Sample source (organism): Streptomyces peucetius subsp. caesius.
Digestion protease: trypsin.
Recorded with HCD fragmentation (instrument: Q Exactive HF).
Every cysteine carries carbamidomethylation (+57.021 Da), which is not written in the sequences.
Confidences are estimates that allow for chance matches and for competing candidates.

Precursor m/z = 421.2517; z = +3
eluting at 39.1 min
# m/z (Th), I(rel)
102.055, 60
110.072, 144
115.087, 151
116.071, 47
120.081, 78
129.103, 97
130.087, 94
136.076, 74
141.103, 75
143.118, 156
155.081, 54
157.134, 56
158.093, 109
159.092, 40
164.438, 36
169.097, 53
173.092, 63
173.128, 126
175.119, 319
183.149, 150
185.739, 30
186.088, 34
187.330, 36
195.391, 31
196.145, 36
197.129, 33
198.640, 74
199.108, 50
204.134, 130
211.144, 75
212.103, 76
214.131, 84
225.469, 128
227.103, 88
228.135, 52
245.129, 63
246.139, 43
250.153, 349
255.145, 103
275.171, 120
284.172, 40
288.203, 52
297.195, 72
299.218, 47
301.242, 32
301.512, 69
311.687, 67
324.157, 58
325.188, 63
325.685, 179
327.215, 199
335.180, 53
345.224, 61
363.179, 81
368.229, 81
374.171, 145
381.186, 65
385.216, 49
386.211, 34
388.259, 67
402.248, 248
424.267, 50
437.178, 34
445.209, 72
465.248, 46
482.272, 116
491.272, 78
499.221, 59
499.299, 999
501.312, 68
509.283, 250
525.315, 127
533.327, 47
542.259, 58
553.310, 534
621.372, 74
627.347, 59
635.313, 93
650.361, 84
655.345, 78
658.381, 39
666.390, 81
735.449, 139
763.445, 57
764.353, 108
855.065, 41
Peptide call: GRLPEPLPGGLR (confidence 0.99)
PTMs: none | Monoisotopic mass: 1260.7303 Da | Precursor error: +2.4 ppm | Explained intensity: 52% | Bonds covered: 10 of 11 | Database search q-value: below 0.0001 | Residues the ladder does not order: G1-R2
What each peak is: 175.119 y1, 288.203 y2, 345.224 y3, 402.248 y4, 499.299 y5, 250.153 y5++, 214.131 b2, 327.215 b3, 424.267 b4, 553.310 b5, 650.361 b6, 325.685 b6++, 763.445 b7, 158.093 y1-NH3, 385.216 y4-NH3, 482.272 y5-NH3, 299.218 a3, 525.315 a5, 735.449 a7, 155.081 internal PG, 183.149 internal LP-CO, 199.108 internal PE-CO, 211.144 internal LP, 212.103 internal PGG, 227.103 internal PE, 228.135 internal GGL, 324.157 internal PEP, 325.188 internal LPGG, 102.055 Imm-E